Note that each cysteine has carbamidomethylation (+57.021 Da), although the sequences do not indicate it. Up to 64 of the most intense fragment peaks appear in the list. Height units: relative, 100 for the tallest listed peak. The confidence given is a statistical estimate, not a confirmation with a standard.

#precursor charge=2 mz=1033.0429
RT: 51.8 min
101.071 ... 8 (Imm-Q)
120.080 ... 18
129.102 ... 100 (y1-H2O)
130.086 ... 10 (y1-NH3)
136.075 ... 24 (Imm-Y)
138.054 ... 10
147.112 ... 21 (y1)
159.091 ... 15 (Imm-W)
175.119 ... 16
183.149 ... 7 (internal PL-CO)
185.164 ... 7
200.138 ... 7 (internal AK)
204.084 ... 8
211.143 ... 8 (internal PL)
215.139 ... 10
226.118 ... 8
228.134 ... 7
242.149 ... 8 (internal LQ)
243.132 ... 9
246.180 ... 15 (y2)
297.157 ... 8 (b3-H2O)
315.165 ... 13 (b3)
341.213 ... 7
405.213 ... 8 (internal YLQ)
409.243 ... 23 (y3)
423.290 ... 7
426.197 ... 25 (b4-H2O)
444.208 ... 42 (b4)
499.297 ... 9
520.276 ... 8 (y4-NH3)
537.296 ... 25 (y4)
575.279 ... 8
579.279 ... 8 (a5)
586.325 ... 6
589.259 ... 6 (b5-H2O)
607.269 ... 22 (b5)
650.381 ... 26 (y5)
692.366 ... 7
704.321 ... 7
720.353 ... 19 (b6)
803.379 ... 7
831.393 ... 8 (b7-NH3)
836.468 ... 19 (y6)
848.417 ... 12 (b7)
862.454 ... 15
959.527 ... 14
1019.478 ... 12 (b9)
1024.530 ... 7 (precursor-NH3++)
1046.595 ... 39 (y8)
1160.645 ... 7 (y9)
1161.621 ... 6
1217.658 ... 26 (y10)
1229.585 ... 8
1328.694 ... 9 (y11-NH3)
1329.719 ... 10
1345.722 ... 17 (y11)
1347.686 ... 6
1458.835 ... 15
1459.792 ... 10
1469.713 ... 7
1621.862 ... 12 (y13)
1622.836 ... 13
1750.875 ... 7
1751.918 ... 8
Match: DAKEYLQGNPLWLQYVK, 99%
Modifications: none
Intensity explained: 70%
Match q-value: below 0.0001
Order not fixed by the main ion series: D1-K3, P10-L11

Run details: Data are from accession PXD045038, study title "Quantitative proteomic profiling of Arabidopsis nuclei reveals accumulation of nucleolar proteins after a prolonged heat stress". Sample species: Arabidopsis thaliana. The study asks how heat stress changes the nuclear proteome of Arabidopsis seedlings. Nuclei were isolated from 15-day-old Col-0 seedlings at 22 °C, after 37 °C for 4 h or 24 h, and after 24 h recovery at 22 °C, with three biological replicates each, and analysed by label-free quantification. Sample details: strain: Col-0; material: seedling nuclei; time: 15-day-old seedlings; medium: MS medium with 1% sucrose; extract: nuclear protein extract. The enzyme used for digestion was trypsin. Instrument used: Q Exactive Plus.